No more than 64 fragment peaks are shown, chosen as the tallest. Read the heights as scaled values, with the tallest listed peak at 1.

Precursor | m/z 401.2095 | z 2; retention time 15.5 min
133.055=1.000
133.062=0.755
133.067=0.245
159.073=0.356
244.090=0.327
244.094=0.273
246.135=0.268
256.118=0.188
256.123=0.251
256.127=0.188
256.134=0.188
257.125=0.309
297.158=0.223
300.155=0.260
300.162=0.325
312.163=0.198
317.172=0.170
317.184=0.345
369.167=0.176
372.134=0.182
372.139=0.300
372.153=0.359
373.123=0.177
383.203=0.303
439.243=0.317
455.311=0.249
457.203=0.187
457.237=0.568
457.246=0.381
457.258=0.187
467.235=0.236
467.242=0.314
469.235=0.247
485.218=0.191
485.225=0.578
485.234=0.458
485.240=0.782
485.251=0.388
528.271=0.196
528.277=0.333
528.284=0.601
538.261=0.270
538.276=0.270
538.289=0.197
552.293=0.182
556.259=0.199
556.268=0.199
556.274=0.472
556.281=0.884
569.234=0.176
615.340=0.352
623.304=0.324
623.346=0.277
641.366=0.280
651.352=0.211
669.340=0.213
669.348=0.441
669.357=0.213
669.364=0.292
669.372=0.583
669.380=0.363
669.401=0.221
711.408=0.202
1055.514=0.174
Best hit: DAGAGIALN
ID confidence: firm
Also possible: none
PTMs: none
Elemental formula: C33H56N10O13
Bond coverage: 6 of 8
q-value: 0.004
Source protein: Glyceraldehyde-3-phosphate dehydrogenase (GAPDH, P04406)
Location: 296-304
Precursor neutral mass: 800.404 Da
Order not fixed by the main ion series: D1-A2, A4-G5
Marked peaks:
133.055=1.000 [?]
133.062=0.755 [y1]
133.067=0.245 [?]
159.073=0.356 [a2]
244.090=0.327 [?]
244.094=0.273 [b3]
246.135=0.268 [?]
256.118=0.188 [?]
256.123=0.251 [?]
256.127=0.188 [?]
256.134=0.188 [?]
257.125=0.309 [AGAG internal]
297.158=0.223 [?]
300.155=0.260 [y3-NH3]
300.162=0.325 [?]
312.163=0.198 [?]
317.172=0.170 [?]
317.184=0.345 [y3]
369.167=0.176 [?]
372.134=0.182 [?]
372.139=0.300 [?]
372.153=0.359 [b5]
373.123=0.177 [?]
383.203=0.303 [?]
439.243=0.317 [?]
455.311=0.249 [?]
457.203=0.187 [?]
457.237=0.568 [?]
457.246=0.381 [a6]
457.258=0.187 [?]
467.235=0.236 [b6-H2O]
467.242=0.314 [?]
469.235=0.247 [?]
485.218=0.191 [?]
485.225=0.578 [?]
485.234=0.458 [b6]
485.240=0.782 [?]
485.251=0.388 [?]
528.271=0.196 [?]
528.277=0.333 [a7]
528.284=0.601 [?]
538.261=0.270 [b7-H2O]
538.276=0.270 [?]
538.289=0.197 [?]
552.293=0.182 [?]
556.259=0.199 [?]
556.268=0.199 [?]
556.274=0.472 [b7]
556.281=0.884 [?]
569.234=0.176 [?]
615.340=0.352 [y7]
623.304=0.324 [?]
623.346=0.277 [?]
641.366=0.280 [a8]
651.352=0.211 [b8-H2O]
669.340=0.213 [?]
669.348=0.441 [?]
669.357=0.213 [b8]
669.364=0.292 [?]
669.372=0.583 [?]
669.380=0.363 [?]
669.401=0.221 [?]
711.408=0.202 [?]
1055.514=0.174 [?]

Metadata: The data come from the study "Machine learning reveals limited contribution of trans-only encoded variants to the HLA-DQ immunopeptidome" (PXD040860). Species of origin: Homo sapiens. The sample: run type: fraction series; strain: IHW09075; material: HLA-homozygous B lymphoblastoid cells; medium: RPMI with 15% fetal bovine serum and sodium pyruvate; extract: HLA-DQ-bound peptides (SPVL3 antibody affinity eluate); fraction: RP-HPLC fraction 17. Was there a digestion step? No, the peptides were measured without protease treatment. Spectra from TripleTOF 5600.